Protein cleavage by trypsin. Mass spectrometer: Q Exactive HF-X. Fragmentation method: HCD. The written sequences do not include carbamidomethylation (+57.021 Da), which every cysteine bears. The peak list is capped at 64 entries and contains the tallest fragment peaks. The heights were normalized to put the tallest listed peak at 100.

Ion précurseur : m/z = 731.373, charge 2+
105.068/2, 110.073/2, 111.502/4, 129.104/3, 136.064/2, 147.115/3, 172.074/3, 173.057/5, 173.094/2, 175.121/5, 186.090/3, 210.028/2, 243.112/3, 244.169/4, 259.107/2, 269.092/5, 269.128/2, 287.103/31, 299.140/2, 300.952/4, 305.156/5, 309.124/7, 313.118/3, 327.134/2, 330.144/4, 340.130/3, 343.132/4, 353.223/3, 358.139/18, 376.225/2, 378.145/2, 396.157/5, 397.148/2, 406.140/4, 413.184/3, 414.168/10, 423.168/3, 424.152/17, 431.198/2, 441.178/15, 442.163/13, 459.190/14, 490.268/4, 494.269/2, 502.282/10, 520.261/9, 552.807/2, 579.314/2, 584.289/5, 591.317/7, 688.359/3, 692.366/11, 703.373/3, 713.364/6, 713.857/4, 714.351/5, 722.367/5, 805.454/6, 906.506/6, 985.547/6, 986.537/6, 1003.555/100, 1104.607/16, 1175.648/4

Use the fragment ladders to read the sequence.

Converting the precursor at m/z 731.373 (2+) to neutral mass gives 1460.731 Da.

y ions in order from the C-terminus, measured from water plus a proton (19.018):
y1 147.115: +128.097 = K
y3 376.225: +229.110 = tentatively Q + T, order unknown
y4 490.268: +114.043 = N
y5 591.317: +101.049 = T
y6 692.366: +101.049 = T
y7 805.454: +113.088 = L/I
y8 906.506: +101.052 = T
y9 1003.555: +97.049 = P
y10 1104.607: +101.052 = T
y11 1175.648: +71.041 = A
Taking the last y ion from MH+ leaves 286.09 = an unassigned stretch

b ions: N-terminus first, starting mass one proton (1.007):
b2 173.057: +172.050 = tentatively D + G, order unknown
b3 287.103: +114.046 = N
b4 358.139: +71.036 = A
b5 459.190: +101.051 = T

Combined: {172.050}NATPTLTTN{229.110}K. These steps give only the mass of each gap. Each L may be isoleucine.

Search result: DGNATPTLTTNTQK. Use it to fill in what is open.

- DG: calculated 172.048, observed 172.050
- TQ: calculated 229.106, observed 229.110
The whole peptide comes to 1460.711 Da, against 1460.731 measured.

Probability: 0.99
Matched peaks:
129.10,y(1)-H2O
147.12,y(1)
172.07,int GN
173.06,b(2)
173.09,int AT
186.09,int NA
243.11,int GNA
259.11,a(3)
269.09,b(3)-H2O
287.10,b(3)
330.14,a(4)
340.13,b(4)-H2O
358.14,b(4)
376.23,y(3)
431.20,a(5)
441.18,b(5)-H2O
442.16,b(5)-NH3
459.19,b(5)
490.27,y(4)
502.28,y(9)++
552.81,y(10)++
579.31,y(11)-H2O++
591.32,y(5)
692.37,y(6)
722.37,precursor-H2O++
805.45,y(7)
906.51,y(8)
985.55,y(9)-H2O
986.54,y(9)-NH3
1003.56,y(9)
1104.61,y(10)
1175.65,y(11)